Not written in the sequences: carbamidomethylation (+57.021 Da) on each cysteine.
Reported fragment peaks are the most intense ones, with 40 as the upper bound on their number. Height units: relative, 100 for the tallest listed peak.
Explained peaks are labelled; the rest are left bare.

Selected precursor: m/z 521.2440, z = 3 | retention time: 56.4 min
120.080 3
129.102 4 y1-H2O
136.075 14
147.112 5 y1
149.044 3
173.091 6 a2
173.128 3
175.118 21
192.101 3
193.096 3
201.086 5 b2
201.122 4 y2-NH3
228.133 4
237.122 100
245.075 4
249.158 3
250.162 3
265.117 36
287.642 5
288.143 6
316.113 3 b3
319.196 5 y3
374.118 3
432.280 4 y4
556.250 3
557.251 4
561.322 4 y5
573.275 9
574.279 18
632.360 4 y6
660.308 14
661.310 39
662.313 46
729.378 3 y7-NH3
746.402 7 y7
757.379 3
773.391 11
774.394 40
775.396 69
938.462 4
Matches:
1. AEDEEEINAELTAK: probable, 90%
Modified residues: none
Molecular formula: C64H104N16O29
Precursor mass error: -3.4 ppm
Share of listed intensity explained: 10%
Bond coverage: 8 of 13
Order not shown by the fragments: A1-E2, E4-I7, T12-A13

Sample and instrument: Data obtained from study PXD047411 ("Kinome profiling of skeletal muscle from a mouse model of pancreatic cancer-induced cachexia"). The sample was taken from Mus musculus. Conditions of this sample: strain: C57BL/6J; material: quadriceps muscle; extract: multiplexed kinase inhibitor bead enrichment. Digestion: trypsin. Mass spectrometer Q Exactive HF, fragmentation HCD.